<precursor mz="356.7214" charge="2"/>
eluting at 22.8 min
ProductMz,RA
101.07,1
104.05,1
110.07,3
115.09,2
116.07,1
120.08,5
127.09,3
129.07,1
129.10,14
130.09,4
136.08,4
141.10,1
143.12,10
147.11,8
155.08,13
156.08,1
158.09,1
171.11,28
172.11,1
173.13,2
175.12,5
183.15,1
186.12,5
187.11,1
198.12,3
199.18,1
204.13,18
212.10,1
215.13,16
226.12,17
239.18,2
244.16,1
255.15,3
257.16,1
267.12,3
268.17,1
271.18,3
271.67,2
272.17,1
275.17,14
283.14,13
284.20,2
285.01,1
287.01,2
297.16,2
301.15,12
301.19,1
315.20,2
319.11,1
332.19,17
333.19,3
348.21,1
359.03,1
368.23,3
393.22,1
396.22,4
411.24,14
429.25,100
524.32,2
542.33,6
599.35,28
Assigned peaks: 147.11 -> y1 +K | 204.13 -> y2 +G | 275.17 -> y3 +A | 332.19 -> y4 +G | 429.25 -> y5 +P | 215.13 -> y5^2 | 542.33 -> y6 +L | 271.67 -> y6^2 | 599.35 -> y7 +G | 171.11 -> b2 +IG | 284.20 -> b3 +L | 129.10 -> y1-18 | 130.09 -> y1-17 | 186.12 -> y2-18 | 187.11 -> y2-17 | 257.16 -> y3-18 | 143.12 -> a2 | 348.21 -> p-17^2 | 101.07 -> GA-28 internal | 127.09 -> PG-28 internal | 129.07 -> GA internal | 155.08 -> PG internal | 226.12 -> PGA internal | 268.17 -> GLP internal | 283.14 -> PGAG internal
Proposed peptides:
1) IGLPGAGK (confidence 98%)
Chemical formula: C32H57N9O9 | Monoisotopic mass: 711.4279 Da | Mass error: +0.5 ppm | Cleavages seen: 7 of 7 | Observed mass: 711.428 Da

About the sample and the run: The specimen is from Homo sapiens. Proteolytic enzyme: trypsin. How were the spectra acquired? On Q Exactive, using HCD.